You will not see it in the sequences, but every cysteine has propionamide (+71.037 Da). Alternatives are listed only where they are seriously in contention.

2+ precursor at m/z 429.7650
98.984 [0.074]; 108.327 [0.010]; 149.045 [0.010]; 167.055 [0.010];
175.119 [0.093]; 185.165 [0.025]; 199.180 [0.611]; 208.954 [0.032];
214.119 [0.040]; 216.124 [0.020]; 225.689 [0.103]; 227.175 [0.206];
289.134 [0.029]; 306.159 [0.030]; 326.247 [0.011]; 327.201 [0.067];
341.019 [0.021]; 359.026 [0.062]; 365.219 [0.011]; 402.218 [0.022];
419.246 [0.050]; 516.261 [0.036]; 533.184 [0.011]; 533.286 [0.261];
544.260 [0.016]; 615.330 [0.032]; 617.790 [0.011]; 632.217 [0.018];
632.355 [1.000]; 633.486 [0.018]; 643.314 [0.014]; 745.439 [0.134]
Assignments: 175.12 y1 | 306.16 y2 | 419.25 y3 | 533.29 y4 | 632.36 y5 | 745.44 y6 | 227.18 b2 | 326.25 b3 | 289.13 y2-NH3 | 402.22 y3-NH3 | 516.26 y4-NH3 | 615.33 y5-NH3 | 199.18 a2 | 214.12 int. VN | 327.20 int. IVN
Peptide candidates:
#1 LIVNLMR, probability 99%
Modifications: none
Error: -0.3 ppm
Matched intensity: 85%
Bond coverage: 6 of 6
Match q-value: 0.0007
Precursor neutral mass: 857.515 Da
Stretches of unproven order: none

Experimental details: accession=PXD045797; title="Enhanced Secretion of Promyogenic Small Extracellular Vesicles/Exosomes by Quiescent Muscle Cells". organism=Mus musculus. The study asks how small extracellular vesicles (exosomes) secreted by C2C12 muscle cells differ between cell states: proliferating myoblasts, quiescent (G0) myoblasts and differentiated myotubes. Exosomes were purified by ultracentrifugation and profiled by LC-MS/MS proteomics. Sample details: strain: C2C12A2 myoblast subclone; material: small extracellular vesicles (exosomes) from culture supernatant; extract: ultracentrifugation exosome pellet, SDS-PAGE in-gel trypsin digest. The peptides result from digestion with trypsin. Instrument: Orbitrap Exploris 240; fragmentation: HCD.